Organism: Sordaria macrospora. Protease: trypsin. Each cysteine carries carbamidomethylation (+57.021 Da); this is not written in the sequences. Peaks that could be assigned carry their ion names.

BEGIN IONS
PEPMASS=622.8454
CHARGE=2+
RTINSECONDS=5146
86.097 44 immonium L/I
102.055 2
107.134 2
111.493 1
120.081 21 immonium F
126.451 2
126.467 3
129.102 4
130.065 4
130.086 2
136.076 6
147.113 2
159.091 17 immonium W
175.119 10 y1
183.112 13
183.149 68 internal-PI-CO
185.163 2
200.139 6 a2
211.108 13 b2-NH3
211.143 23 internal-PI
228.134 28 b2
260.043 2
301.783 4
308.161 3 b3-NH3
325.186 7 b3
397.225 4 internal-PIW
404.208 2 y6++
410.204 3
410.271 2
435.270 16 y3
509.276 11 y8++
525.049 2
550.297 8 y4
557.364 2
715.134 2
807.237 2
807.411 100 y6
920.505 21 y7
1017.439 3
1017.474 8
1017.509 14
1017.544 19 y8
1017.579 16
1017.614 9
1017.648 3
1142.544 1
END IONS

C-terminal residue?
R = arginine.

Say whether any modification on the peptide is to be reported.
None.

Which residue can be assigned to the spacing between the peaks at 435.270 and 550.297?
The peaks are 115.027 apart, matching aspartate (D) with residue mass 115.027.

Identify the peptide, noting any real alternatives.
LNPIWADFLR
Confidence in the match: 0.99

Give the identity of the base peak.
m/z 807.411 represents y6, namely the last 6 residues (WADFLR), charge 1+.

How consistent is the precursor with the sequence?
From the calculated m/z, 622.8429, an error of +3.9 ppm follows.